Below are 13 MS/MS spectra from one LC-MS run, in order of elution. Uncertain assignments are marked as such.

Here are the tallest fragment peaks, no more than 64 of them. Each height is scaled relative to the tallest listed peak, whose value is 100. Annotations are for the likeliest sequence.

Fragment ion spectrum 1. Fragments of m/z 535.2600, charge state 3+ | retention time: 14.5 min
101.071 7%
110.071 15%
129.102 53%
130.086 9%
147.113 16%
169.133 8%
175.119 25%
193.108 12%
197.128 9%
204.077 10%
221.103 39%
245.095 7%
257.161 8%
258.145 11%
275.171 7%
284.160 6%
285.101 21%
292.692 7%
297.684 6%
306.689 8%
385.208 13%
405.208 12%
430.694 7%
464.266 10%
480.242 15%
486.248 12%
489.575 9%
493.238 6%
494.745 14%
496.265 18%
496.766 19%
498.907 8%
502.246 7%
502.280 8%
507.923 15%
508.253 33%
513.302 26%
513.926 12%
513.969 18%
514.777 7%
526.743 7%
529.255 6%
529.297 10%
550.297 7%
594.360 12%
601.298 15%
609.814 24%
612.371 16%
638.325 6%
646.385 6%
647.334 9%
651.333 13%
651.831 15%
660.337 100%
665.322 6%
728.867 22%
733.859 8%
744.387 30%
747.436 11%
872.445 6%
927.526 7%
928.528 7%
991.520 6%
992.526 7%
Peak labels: imm Q = 101.071 | imm H = 110.071 | y1 = 175.119 | b2-CH4SO = 221.103 | b2 = 285.101 | y3 = 405.208 | b6++ = 430.694 | y11+++ = 486.248 | parent-CH4SO+++ = 513.926 | y8++ = 514.777 | parent-H2O+++ = 529.255 | y9-NH3++ = 601.298 | y9++ = 609.814 | y5 = 647.334 | y10-H2O++ = 651.333 | y10-NH3++ = 651.831 | y10++ = 660.337 | y11++ = 728.867 | y6 = 744.387 | y7 = 872.445
ID: M[Oxidation]HTW[Trp->Kynurenin]RQPIETER, probable, 90%

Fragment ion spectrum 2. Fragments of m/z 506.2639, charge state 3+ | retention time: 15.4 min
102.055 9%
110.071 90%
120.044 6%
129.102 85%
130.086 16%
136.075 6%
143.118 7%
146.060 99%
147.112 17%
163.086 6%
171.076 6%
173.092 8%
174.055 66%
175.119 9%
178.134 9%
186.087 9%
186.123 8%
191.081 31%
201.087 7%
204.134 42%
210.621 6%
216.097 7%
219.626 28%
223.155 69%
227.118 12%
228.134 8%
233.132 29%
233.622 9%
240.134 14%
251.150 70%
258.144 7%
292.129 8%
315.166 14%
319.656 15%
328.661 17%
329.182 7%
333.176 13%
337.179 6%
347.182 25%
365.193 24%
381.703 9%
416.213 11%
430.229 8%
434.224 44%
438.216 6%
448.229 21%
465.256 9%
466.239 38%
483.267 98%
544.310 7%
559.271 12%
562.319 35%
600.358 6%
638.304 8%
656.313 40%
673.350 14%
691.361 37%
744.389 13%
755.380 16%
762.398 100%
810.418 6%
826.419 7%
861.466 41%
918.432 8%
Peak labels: imm E = 102.055 | imm H = 110.071 | y1-H2O = 129.102 | y1-NH3 = 130.086 | y1 = 147.112 | int AE-CO = 173.092 | y2-H2O = 186.123 | int AE = 201.087 | y2 = 204.134 | int NT = 216.097 | a2 = 223.155 | int IN = 228.134 | b4++ = 233.622 | int EK-H2O = 240.134 | b2 = 251.150 | int EK = 258.144 | int TW[Trp->Kynurenin] = 292.129 | y3-H2O = 315.166 | b5-H2O++ = 319.656 | b5++ = 328.661 | int INT = 329.182 | y3 = 333.176 | y6-H2O++ = 337.179 | b3-H2O = 347.182 | b3 = 365.193 | y7++ = 381.703 | y4-H2O = 416.213 | int AEKT = 430.229 | y4 = 434.224 | b4-H2O = 448.229 | b4 = 466.239 | y5-H2O = 544.310 | y5 = 562.319 | b5-H2O = 638.304 | b5 = 656.313 | y6-H2O = 673.350 | y6 = 691.361 | y7-H2O = 744.389 | b6 = 755.380 | y7 = 762.398 | b7 = 826.419 | y8 = 861.466
ID: HINTW[Trp->Kynurenin]VAEKTEGK, probable, 90%

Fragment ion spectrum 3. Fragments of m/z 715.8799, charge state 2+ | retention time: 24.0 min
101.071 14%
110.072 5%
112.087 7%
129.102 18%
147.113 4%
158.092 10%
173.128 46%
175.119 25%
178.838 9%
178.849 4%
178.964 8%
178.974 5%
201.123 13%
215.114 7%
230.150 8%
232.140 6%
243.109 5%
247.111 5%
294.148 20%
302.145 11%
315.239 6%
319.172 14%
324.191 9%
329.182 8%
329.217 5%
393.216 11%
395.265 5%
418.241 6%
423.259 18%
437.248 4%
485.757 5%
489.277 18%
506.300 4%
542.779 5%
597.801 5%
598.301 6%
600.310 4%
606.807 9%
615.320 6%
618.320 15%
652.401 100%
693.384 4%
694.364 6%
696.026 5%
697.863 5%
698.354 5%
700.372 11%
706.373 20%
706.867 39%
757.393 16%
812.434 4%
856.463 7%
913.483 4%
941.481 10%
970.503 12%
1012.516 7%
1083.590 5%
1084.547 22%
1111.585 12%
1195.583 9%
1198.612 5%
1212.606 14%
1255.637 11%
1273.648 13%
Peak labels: imm Q = 101.071 | imm R-NH3 = 112.087 | y1-NH3 = 158.092 | a2 = 173.128 | y1 = 175.119 | b2 = 201.123 | y2-NH3 = 215.114 | y2 = 232.140 | int QN = 243.109 | y3-NH3 = 302.145 | y3 = 319.172 | b3 = 329.182 | y4 = 418.241 | y8++ = 437.248 | y9-NH3++ = 485.757 | y5 = 489.277 | y10-NH3++ = 542.779 | y6-H2O = 600.310 | y11-NH3++ = 606.807 | y11++ = 615.320 | y6 = 618.320 | parent-H2O++ = 706.373 | parent-NH3++ = 706.867 | y7-NH3 = 757.393 | b7 = 812.434 | y8-NH3 = 856.463 | a8 = 913.483 | b8 = 941.481 | y9-NH3 = 970.503 | b9 = 1012.516 | a10 = 1083.590 | y10-NH3 = 1084.547 | b10 = 1111.585 | b11 = 1198.612 | y11-NH3 = 1212.606 | b12 = 1255.637
ID: SIQNNVREAVSGR as its M+1 isotope, secure, 99%

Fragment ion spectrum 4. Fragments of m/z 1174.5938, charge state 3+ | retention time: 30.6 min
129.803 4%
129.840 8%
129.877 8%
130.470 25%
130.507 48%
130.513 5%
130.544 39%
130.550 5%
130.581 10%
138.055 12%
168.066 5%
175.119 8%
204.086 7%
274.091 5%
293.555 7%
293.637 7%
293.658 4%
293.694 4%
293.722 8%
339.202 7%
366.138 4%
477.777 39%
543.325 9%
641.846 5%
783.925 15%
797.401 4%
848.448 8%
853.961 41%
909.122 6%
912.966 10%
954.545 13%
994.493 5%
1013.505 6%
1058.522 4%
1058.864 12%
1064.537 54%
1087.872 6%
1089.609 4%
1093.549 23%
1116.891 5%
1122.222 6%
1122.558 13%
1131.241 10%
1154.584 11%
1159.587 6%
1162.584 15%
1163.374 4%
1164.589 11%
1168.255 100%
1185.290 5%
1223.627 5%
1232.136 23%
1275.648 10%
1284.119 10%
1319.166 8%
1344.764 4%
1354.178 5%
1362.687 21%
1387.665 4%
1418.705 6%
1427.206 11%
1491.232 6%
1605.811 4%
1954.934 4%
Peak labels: y1 = 175.119 | int PLQ = 339.202 | y9++ = 477.777 | y5 = 543.325 | y13++ = 641.846 | y15++ = 783.925 | b7 = 797.401 | y16++ = 848.448 | y17++ = 912.966 | y9 = 954.545 | y31+++ = 1064.537 | y32+++ = 1093.549 | y33+++ = 1131.241 | parent-H2O+++ = 1168.255 | y24-NH3++ = 1223.627 | y24++ = 1232.136 | y25++ = 1275.648 | b25++ = 1284.119 | y26++ = 1319.166 | y27-NH3++ = 1354.178 | y27++ = 1362.687 | y28-NH3++ = 1418.705 | y28++ = 1427.206 | y29++ = 1491.232 | b19 = 1954.934
ID: ELSPLQESSSPGGVKAEEEQRAGAEPGTRPSLAR as its M+1 isotope, probable, 90%

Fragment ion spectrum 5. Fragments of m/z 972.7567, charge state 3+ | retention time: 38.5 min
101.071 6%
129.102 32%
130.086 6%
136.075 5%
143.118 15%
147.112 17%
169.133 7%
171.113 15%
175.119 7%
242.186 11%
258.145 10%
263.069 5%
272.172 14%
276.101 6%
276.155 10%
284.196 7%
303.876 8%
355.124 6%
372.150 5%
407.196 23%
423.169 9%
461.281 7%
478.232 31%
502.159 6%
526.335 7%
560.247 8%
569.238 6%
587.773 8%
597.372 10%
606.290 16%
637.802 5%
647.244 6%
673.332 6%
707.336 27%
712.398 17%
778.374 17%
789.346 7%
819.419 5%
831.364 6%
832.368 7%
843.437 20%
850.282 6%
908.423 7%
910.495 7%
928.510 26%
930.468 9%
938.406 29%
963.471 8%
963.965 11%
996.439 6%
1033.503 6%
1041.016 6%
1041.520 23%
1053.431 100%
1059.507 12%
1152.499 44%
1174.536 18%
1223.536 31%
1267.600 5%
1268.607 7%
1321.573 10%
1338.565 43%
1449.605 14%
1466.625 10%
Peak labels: imm Q = 101.071 | y1-H2O = 129.102 | y1-NH3 = 130.086 | a2 = 143.118 | y1 = 147.112 | b2 = 171.113 | int IK = 242.186 | y2-H2O = 258.145 | int DM[Oxidation] = 263.069 | int M[Oxidation]Q = 276.101 | y2 = 276.155 | b3 = 284.196 | int QQD = 372.150 | y3 = 407.196 | y4 = 478.232 | b5 = 526.335 | b11++ = 587.773 | b6 = 597.372 | y5 = 606.290 | y6 = 707.336 | b7 = 712.398 | y7 = 778.374 | b14++ = 789.346 | b8 = 843.437 | b9 = 930.468 | y8 = 938.406 | y9 = 1053.431 | b10 = 1059.507 | y10 = 1152.499 | b11 = 1174.536 | y11 = 1223.536 | b12 = 1321.573 | y12 = 1338.565 | y13-NH3 = 1449.605 | y13 = 1466.625
ID: AVIKNADMSEDM[Oxidation]QQDAVDC[Carbamidomethyl]ATQAMEK as its M+1 isotope, secure, 99%

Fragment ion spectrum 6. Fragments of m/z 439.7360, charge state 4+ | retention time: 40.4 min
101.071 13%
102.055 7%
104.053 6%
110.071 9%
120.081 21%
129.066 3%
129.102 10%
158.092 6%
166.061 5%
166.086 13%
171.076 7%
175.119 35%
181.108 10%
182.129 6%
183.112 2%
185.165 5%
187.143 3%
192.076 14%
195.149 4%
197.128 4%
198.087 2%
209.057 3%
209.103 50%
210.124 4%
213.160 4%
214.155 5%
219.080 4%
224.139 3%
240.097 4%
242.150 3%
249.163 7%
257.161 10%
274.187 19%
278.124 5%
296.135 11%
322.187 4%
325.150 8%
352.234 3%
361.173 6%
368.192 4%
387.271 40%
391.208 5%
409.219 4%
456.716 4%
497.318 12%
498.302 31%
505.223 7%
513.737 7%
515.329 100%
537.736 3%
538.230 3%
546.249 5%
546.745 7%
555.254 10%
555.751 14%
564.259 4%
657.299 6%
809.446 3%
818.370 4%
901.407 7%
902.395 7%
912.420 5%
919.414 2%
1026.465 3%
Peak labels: imm Q = 101.071 | imm E = 102.055 | imm M = 104.053 | imm H = 110.071 | y1-NH3 = 158.092 | y1 = 175.119 | a2 = 181.108 | int LV-CO = 185.165 | b2 = 209.103 | int LV = 213.160 | int LQ-CO = 214.155 | int LQ = 242.150 | y2-NH3 = 257.161 | y2 = 274.187 | b3-H2O = 278.124 | b3 = 296.135 | y3 = 387.271 | b4-H2O = 391.208 | b4 = 409.219 | b8++ = 456.716 | y4-H2O = 497.318 | y4-NH3 = 498.302 | b9-NH3++ = 505.223 | b9++ = 513.737 | y4 = 515.329 | b10-H2O++ = 555.254 | b10-NH3++ = 555.751 | b10++ = 564.259 | b8 = 912.420 | b9 = 1026.465
ID: AHSIKDMENTLQLVR as its M+1 isotope, secure, 99%

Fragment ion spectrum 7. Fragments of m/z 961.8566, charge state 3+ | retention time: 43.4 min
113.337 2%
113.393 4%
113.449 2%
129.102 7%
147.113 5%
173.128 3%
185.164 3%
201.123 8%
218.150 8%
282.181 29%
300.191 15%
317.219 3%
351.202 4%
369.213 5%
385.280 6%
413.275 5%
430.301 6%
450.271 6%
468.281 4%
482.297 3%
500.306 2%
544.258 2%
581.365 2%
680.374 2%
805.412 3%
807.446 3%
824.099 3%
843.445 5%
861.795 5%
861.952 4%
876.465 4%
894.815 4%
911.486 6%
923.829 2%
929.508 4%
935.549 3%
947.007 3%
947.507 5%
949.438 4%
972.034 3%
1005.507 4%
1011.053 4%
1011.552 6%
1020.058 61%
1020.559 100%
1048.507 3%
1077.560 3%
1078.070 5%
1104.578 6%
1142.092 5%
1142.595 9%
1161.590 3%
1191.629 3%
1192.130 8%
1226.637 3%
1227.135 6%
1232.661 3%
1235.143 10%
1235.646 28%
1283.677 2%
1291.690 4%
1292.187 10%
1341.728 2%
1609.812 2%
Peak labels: y1-H2O = 129.102 | y1 = 147.113 | a2 = 173.128 | b2 = 201.123 | y2 = 218.150 | b3-H2O = 282.181 | b3 = 300.191 | y3 = 317.219 | a4 = 385.280 | b4 = 413.275 | y4 = 430.301 | b5-H2O = 482.297 | b5 = 500.306 | b6-H2O = 581.365 | b8 = 843.445 | y8 = 876.465 | y9 = 1005.507 | y19-H2O++ = 1011.053 | y19-NH3++ = 1011.552 | y19++ = 1020.058 | y19++ iso1 = 1020.559 | y10 = 1104.578 | y21++ = 1142.092 | y21++ iso1 = 1142.595 | y22++ = 1191.629 | y22++ iso1 = 1192.130 | b23++ = 1226.637 | b23++ iso1 = 1227.135 | y11 = 1232.661 | y23++ = 1235.143 | y23++ iso1 = 1235.646 | y24++ = 1291.690 | y24++ iso1 = 1292.187
ID: LSVISVEDPPQRTAGVKVETTEDLVAK as its M+2 isotope, secure, 98%

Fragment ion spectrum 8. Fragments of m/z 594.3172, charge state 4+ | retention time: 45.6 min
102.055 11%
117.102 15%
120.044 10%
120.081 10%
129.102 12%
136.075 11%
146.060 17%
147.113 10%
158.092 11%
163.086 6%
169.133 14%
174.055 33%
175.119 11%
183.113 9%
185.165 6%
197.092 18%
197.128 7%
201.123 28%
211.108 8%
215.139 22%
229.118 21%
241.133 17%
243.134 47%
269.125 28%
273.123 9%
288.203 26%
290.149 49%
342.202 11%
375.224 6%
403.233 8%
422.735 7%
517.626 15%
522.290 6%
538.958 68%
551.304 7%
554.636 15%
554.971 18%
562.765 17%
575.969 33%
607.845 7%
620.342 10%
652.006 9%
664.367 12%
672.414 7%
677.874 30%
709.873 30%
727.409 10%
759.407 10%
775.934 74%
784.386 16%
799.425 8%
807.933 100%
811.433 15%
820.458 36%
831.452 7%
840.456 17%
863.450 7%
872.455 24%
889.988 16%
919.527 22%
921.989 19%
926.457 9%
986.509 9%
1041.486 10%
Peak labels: imm E = 102.055 | y1-NH3 = 158.092 | y1 = 175.119 | y2 = 288.203 | b2 = 290.149 | int LEV = 342.202 | b3 = 403.233 | y7++ = 422.735 | y14+++ = 538.958 | y9++ = 551.304 | y10++ = 607.845 | y5 = 672.414 | y12-CH4SO++ = 677.874 | y12++ = 709.873 | y13-CH4SO++ = 727.409 | y13++ = 759.407 | y14-CH4SO++ = 775.934 | y14-NH3++ = 799.425 | y14++ = 807.933 | y15-CH4SO++ = 840.456 | y15-H2O++ = 863.450 | y15++ = 872.455 | y16-CH4SO++ = 889.988 | y16++ = 921.989 | y17++ = 986.509
ID: VW[Trp->Kynurenin]LEVEPVGM[Oxidation]LKEGDRVEIR, probable, 90%

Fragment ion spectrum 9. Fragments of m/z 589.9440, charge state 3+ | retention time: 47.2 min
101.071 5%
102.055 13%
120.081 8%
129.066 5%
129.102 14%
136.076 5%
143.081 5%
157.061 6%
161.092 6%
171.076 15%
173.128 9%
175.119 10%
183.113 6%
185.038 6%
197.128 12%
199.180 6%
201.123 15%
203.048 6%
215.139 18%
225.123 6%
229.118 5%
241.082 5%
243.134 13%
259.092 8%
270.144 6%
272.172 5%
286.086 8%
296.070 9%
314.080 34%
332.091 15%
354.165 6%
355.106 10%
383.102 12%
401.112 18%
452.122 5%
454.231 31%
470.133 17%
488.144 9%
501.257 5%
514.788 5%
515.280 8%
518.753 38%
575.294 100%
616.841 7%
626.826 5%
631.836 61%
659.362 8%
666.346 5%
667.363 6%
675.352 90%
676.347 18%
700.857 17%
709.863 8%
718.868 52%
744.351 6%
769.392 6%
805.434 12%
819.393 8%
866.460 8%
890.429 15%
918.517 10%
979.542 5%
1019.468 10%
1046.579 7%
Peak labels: imm E = 102.055 | imm F = 120.081 | int SL-CO = 173.128 | int SL-H2O = 183.113 | int SL = 201.123 | a2 = 203.048 | int LE-CO = 215.139 | int LE-H2O = 225.123 | int LE = 243.134 | y2 = 272.172 | b3-H2O = 314.080 | b3 = 332.091 | b4-H2O = 401.112 | y7++ = 454.231 | b5-H2O = 488.144 | y8++ = 518.753 | y9++ = 575.294 | y10++ = 631.836 | y5-NH3 = 659.362 | y11-H2O++ = 666.346 | y11++ = 675.352 | y12-H2O++ = 709.863 | y12++ = 718.868 | y13++ = 769.392 | y6-NH3 = 819.393 | y7-NH3 = 890.429 | y8-NH3 = 1019.468
ID: C[Pyro-carbamidomethyl]STSSLLEAC[Carbamidomethyl]TFRRP, favoured, 75%

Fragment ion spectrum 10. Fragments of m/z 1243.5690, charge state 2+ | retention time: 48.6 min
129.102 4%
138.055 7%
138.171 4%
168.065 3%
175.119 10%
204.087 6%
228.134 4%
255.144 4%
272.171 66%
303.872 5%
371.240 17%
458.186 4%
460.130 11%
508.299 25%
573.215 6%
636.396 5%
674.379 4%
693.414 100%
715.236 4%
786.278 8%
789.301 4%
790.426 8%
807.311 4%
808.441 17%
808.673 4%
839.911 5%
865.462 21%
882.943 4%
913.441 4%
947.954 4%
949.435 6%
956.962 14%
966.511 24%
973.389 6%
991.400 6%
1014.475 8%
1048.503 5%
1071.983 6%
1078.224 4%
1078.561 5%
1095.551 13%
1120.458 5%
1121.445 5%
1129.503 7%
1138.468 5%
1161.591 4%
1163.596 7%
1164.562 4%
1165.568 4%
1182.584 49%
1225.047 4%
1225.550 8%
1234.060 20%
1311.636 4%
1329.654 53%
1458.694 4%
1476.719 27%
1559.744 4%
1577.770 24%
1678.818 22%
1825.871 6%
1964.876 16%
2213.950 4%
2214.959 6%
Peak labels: y1 = 175.119 | b2 = 228.134 | y2-NH3 = 255.144 | y2 = 272.171 | y3 = 371.240 | b4 = 458.186 | int NDDD = 460.130 | y4 = 508.299 | b5 = 573.215 | y5 = 636.396 | y6 = 693.414 | b7-H2O = 789.301 | b7 = 807.311 | y7 = 808.441 | y15++ = 839.911 | y8 = 865.462 | y16++ = 913.441 | y17-H2O++ = 947.954 | y17++ = 956.962 | y9 = 966.511 | b9-H2O = 991.400 | y18++ = 1014.475 | y19++ = 1071.983 | y10 = 1095.551 | y20++ = 1129.503 | b10-H2O = 1138.468 | y11-NH3 = 1165.568 | y11 = 1182.584 | parent-H2O++ = 1234.060 | y12-H2O = 1311.636 | y12 = 1329.654 | y13 = 1476.719 | y14-H2O = 1559.744 | y14 = 1577.770 | y15 = 1678.818 | y16 = 1825.871 | b20 = 2213.950 | b20 iso1 = 2214.959
ID: INDDDSFTTFFSETGN[Deamidated]GKHVPR as its M+1 isotope, probable, 90%

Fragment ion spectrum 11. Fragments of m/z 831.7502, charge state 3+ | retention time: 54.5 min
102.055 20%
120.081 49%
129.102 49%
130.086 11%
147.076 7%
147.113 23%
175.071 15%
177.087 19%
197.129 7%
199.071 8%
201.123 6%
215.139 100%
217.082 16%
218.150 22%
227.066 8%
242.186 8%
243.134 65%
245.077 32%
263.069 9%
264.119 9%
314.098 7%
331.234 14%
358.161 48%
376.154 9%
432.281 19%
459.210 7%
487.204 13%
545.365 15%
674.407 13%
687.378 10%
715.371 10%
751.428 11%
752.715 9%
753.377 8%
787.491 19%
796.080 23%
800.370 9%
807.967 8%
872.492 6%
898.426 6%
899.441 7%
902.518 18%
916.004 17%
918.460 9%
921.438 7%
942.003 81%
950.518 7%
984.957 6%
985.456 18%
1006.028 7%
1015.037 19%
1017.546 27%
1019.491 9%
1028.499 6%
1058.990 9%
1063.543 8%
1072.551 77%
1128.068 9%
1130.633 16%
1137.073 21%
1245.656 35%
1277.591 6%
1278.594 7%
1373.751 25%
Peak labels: imm E = 102.055 | y1-H2O = 129.102 | y1-NH3 = 130.086 | y1 = 147.113 | y2-NH3 = 201.123 | a2 = 215.139 | int ED-CO = 217.082 | y2 = 218.150 | int ED-H2O = 227.066 | int LK = 242.186 | b2 = 243.134 | int ED = 245.077 | y3 = 331.234 | b3 = 358.161 | y4 = 432.281 | a4 = 459.210 | b4 = 487.204 | y5 = 545.365 | y6 = 674.407 | y12++ = 687.378 | y13++ = 751.428 | y7 = 787.491 | y14++ = 807.967 | y15++ = 872.492 | y8 = 902.518 | y9 = 1017.546 | y10 = 1130.633 | y11 = 1245.656 | y12 = 1373.751
ID: LEDEC[Carbamidomethyl]TELKKDIDDLELTLAK as its M+2 isotope, probable, 90%

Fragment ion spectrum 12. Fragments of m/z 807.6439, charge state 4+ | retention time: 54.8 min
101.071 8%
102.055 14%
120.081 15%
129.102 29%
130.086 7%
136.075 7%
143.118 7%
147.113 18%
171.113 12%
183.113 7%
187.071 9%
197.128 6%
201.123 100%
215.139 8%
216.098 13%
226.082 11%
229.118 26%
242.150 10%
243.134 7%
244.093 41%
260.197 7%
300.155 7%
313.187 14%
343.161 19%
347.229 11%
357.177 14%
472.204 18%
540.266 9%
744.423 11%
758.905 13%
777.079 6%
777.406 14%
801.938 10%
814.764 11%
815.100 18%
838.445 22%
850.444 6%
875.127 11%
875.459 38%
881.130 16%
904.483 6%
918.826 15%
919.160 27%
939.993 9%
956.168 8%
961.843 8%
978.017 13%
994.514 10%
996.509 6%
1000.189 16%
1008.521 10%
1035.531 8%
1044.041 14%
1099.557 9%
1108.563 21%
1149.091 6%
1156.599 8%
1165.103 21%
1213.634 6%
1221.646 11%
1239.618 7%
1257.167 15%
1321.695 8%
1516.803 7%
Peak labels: imm Q = 101.071 | imm E = 102.055 | imm F = 120.081 | y1-H2O = 129.102 | y1-NH3 = 130.086 | imm Y = 136.075 | a2 = 143.118 | y1 = 147.113 | b2 = 171.113 | b3 = 300.155 | y13++ = 758.905 | y7 = 850.444 | y15++ = 904.483 | y16++ = 978.017 | y19++ = 1149.091 | y13 = 1516.803
ID: IGEEENEEDQVFYKPVIEDLSM[Oxidation]ELARK as its M+1 isotope, probable, 90%

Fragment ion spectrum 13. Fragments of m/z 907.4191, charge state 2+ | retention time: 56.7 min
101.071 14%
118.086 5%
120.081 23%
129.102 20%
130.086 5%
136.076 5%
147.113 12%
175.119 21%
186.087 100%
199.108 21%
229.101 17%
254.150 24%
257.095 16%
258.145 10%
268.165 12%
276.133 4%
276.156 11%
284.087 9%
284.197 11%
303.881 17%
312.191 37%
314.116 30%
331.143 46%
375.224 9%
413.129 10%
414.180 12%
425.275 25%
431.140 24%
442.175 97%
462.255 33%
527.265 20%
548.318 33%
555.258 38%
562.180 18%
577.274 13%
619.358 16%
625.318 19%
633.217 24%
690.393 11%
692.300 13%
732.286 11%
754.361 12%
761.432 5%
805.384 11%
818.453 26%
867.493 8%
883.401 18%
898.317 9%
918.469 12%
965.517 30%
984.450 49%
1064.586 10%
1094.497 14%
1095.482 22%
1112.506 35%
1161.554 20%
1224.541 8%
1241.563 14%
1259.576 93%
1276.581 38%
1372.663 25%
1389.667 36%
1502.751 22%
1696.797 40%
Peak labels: imm Q = 101.071 | imm F = 120.081 | y1-H2O = 129.102 | y1-NH3 = 130.086 | imm Y = 136.076 | y1 = 147.113 | int GQ = 186.087 | a2 = 229.101 | b2 = 257.095 | y2-H2O = 258.145 | int FQ = 276.133 | y2 = 276.156 | b3 = 314.116 | y3 = 375.224 | a4 = 414.180 | b4 = 442.175 | y4 = 462.255 | a5 = 527.265 | b5 = 555.258 | y5 = 625.318 | y6 = 754.361 | y7 = 883.401 | y8 = 984.450 | y9-H2O = 1094.497 | y9-NH3 = 1095.482 | y9 = 1112.506 | y10-H2O = 1241.563 | y10 = 1259.576 | y11 = 1372.663
ID: C[Pyro-carbamidomethyl]IGQIFQTEEYSVEK, favoured, 75%

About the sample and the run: Organism: Homo sapiens. Cleaved with trypsin. Instrument: Q Exactive (fragmentation by HCD).